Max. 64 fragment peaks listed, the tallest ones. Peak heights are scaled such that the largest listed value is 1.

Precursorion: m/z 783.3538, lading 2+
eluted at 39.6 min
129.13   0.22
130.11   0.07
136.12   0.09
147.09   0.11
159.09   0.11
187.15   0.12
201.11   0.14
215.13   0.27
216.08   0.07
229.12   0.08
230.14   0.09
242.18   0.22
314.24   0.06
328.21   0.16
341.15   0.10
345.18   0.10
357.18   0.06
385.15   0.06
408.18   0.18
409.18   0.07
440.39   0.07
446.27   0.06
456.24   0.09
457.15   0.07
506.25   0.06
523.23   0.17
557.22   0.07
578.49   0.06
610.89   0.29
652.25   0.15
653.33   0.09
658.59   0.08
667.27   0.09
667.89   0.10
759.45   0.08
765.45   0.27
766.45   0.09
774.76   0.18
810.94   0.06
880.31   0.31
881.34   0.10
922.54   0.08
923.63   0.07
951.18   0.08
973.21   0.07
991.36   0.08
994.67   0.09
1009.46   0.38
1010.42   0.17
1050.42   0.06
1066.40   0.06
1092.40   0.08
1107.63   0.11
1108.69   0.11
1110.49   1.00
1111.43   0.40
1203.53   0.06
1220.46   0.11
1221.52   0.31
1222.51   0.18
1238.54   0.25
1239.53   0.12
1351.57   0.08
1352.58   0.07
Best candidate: VDIQTEDLEDGTCK - very strong, 99%
Mods: none
Elemental formula: C63H104N16O28S
Theoretical neutral mass: 1564.6927 Da
Precursor error: +0.2 ppm
Share of listed intensity explained: 68%
Organism: Mus musculus
Observed mass: 1564.693 Da
Order taken from the database: V1-D2, G11-C13
Peak annotations: 129.13 y1-H2O; 147.09 y1; 187.15 a2; 215.13 b2; 328.21 b3; 408.18 y4; 409.18 y4 13C; 456.24 b4; 506.25 y5-NH3; 523.23 y5; 557.22 b5; 610.89 y11-H2O²⁺; 652.25 y6; 667.27 y12-H2O²⁺; 765.45 y7; 766.45 y7 13C; 880.31 y8; 881.34 y8 13C; 991.36 y9-H2O; 1009.46 y9; 1010.42 y9 13C; 1092.40 y10-H2O; 1110.49 y10; 1111.43 y10 13C; 1220.46 y11-H2O; 1221.52 y11-NH3; 1222.51 y11-NH3 13C; 1238.54 y11; 1239.53 y11 13C; 1351.57 y12; 1352.58 y12 13C

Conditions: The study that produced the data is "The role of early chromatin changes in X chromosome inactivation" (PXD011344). The origin of the sample is Mus musculus. Proteins were cut into peptides with trypsin. MS instrument: Orbitrap Fusion | fragmentation: HCD. Low-resolution MS/MS; allow 0.5 m/z on fragment masses.